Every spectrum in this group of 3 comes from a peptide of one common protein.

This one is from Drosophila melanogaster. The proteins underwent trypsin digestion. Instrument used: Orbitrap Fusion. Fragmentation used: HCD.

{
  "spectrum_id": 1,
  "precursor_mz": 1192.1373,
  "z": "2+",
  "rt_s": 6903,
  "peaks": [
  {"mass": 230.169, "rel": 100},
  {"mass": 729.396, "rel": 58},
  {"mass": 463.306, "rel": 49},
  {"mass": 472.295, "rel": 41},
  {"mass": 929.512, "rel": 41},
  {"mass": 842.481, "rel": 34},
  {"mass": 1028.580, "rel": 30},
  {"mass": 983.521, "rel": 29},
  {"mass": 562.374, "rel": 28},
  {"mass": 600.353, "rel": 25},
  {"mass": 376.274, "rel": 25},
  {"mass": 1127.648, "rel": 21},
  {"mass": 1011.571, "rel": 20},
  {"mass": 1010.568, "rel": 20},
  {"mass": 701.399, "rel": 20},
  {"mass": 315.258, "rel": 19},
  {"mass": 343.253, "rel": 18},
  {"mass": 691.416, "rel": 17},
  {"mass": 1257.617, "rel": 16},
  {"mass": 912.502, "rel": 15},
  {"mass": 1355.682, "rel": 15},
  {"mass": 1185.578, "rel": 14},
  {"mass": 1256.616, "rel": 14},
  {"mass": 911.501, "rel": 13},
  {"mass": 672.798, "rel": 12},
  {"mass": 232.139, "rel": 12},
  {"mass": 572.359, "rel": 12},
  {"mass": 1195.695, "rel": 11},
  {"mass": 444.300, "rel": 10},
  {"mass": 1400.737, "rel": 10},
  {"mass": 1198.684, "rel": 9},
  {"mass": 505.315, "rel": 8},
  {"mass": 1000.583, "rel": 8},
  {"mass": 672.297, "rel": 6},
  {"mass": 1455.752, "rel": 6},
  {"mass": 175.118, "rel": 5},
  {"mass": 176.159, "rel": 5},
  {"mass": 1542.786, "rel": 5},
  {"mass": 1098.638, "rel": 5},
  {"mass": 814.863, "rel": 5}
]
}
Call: (+229.16)-LEQELSVVASDYEEVSK(+229.16) (prob. 99%)
Fragment ions: 230.169 (intact tag), 315.258 (a1+), 343.253 (b1+), 376.274 (y1+), 444.300 (a2+), 463.306 (y2+), 472.295 (b2+), 562.374 (y3+), 572.359 (a3+), 600.353 (b3+), 691.416 (y4+), 701.399 (a4+), 729.396 (b4+), 842.481 (b5+), 911.501 (b6-H2O+), 912.502 (b6-H2O+ 13C), 929.512 (b6+), 983.521 (y6+), 1000.583 (a7+), 1010.568 (b7-H2O+), 1011.571 (b7-H2O+ 13C), 1028.580 (b7+), 1127.648 (b8+), 1185.578 (y8+), 1198.684 (b9+), 1256.616 (y9+), 1257.617 (y9+ 13C), 1355.682 (y10+), 1400.737 (b11+)

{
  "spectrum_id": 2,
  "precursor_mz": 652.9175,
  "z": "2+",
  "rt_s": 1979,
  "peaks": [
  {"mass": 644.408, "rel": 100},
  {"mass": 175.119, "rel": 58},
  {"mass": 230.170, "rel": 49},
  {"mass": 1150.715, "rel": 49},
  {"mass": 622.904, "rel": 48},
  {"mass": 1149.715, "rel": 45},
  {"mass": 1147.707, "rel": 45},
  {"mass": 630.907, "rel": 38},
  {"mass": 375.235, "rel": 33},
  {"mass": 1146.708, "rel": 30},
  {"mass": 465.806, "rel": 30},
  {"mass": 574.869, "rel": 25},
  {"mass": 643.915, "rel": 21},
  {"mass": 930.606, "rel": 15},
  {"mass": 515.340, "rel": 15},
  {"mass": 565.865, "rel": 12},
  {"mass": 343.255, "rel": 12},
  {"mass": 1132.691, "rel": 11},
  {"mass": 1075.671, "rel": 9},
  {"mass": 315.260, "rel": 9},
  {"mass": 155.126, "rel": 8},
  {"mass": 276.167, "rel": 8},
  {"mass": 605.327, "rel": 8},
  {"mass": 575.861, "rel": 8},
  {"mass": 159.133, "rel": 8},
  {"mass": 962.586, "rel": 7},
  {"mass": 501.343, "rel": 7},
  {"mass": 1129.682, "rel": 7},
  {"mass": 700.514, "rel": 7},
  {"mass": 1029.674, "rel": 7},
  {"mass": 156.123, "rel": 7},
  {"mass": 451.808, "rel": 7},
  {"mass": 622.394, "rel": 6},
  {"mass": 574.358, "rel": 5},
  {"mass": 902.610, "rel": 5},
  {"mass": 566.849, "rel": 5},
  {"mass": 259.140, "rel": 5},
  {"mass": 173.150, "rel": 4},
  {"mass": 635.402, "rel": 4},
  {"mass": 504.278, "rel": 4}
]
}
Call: (+229.16)-LK(+229.16)TEVTR (prob. 99%)
Fragment ions: 175.119 (y1+), 230.170 (intact tag), 259.140 (y2-NH3+), 276.167 (y2+), 315.260 (a1+), 343.255 (b1+), 375.235 (y3+), 465.806 (b4++), 504.278 (y4+), 515.340 (b5++), 565.865 (b6++), 605.327 (y5+), 643.915 (parent-H2O++), 644.408 (parent-NH3++), 700.514 (b2+), 902.610 (a4+), 930.606 (b4+), 962.586 (y6+), 1029.674 (b5+)

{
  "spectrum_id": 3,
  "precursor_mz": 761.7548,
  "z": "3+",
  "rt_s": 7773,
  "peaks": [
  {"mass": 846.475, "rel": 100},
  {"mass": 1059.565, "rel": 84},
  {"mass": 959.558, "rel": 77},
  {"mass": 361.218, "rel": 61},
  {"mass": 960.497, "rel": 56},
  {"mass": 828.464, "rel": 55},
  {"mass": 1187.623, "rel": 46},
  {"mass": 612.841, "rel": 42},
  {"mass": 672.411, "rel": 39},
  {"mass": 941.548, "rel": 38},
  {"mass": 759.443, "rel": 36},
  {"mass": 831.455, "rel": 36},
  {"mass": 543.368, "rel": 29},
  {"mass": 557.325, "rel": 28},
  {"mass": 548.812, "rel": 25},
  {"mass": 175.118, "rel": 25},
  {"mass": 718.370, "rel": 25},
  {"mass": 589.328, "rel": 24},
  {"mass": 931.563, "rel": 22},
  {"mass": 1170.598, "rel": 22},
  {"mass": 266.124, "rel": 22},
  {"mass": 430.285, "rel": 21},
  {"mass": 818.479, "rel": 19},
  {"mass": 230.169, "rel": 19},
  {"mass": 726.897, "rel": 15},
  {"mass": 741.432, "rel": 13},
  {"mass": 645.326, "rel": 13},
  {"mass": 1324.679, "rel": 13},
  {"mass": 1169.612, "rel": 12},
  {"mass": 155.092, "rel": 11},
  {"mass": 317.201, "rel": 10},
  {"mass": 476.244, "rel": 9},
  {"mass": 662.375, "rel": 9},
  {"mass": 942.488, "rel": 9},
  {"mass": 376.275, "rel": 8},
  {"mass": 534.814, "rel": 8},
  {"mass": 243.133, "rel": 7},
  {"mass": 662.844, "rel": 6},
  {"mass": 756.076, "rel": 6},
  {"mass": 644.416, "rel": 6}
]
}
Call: (+229.16)-SLLESSLHQVEIELDSVR (prob. 90%)
Fragment ions: 175.118 (y1+), 230.169 (intact tag), 243.133 (int. LE), 266.124 (int. HQ), 317.201 (b1+), 361.218 (y3+), 430.285 (b2+), 476.244 (y4+), 543.368 (b3+), 548.812 (b8++), 589.328 (y5+), 612.841 (b9++), 644.416 (a4+), 662.375 (b10++), 662.844 (y11++), 672.411 (b4+), 718.370 (y6+), 726.897 (b11++), 741.432 (b5-H2O+), 756.076 (parent-NH3+++), 759.443 (b5+), 818.479 (a6+), 828.464 (b6-H2O+), 831.455 (y7+), 846.475 (b6+), 931.563 (a7+), 941.548 (b7-H2O+), 942.488 (y8-H2O+), 959.558 (b7+), 960.497 (y8+), 1059.565 (y9+), 1169.612 (y10-H2O+), 1170.598 (y10-NH3+), 1187.623 (y10+), 1324.679 (y11+)

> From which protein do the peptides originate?
Paramyosin, long form (Prm, P35415).

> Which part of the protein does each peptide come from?
SLLESSLHQVEIELDSVR (256-273), LKTEVTR (537-543), LEQELSVVASDYEEVSK (660-676).

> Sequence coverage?
42 of 879 residues (5%).